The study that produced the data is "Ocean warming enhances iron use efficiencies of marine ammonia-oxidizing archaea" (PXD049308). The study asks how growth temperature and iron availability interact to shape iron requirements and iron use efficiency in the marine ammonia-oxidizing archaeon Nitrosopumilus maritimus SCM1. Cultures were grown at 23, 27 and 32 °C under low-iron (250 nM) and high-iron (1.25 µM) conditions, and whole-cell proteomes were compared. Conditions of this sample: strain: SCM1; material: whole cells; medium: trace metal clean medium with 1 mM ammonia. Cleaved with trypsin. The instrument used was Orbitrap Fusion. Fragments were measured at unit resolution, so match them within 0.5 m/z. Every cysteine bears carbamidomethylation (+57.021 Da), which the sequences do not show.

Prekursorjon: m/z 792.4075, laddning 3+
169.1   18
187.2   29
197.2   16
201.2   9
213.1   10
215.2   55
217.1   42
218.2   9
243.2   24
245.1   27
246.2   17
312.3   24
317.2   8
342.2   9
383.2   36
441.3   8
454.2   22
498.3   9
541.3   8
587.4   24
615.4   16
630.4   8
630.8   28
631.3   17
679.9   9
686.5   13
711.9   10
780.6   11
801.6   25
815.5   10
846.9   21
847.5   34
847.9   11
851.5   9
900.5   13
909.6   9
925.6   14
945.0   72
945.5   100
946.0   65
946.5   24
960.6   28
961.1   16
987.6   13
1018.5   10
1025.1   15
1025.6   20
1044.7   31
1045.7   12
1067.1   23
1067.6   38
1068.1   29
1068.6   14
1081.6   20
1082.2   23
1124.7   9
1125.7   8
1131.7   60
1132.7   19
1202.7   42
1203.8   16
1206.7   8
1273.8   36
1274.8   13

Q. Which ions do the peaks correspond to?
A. y5 (587.4), y6 +V (686.5), y7 +E (815.5), y10 +DFE (1206.7), y14 2+ (846.9), y16 2+ +PV (945.0), y17 2+ +F (1018.5), y18 2+ +P (1067.1), y18 3+ (711.9), y19 2+ +E (1131.7), b2 +LE (243.2), b7-H2O (851.5), a2 (215.2), a3 (312.3)

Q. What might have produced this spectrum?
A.
- LEPFPVWDGKDFEEVPIMVK: near certain

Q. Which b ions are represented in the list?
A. b2.

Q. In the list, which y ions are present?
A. y5, y6, y7, y10, y14, y16, y17, y18 and y19.

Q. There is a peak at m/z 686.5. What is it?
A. That peak, m/z 686.5, is y6: the last 6 residues (VPIMVK), charge 1+.

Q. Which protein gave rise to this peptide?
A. Aconitate hydratase (Nmar_1482, A9A4S4), residues 544 to 563.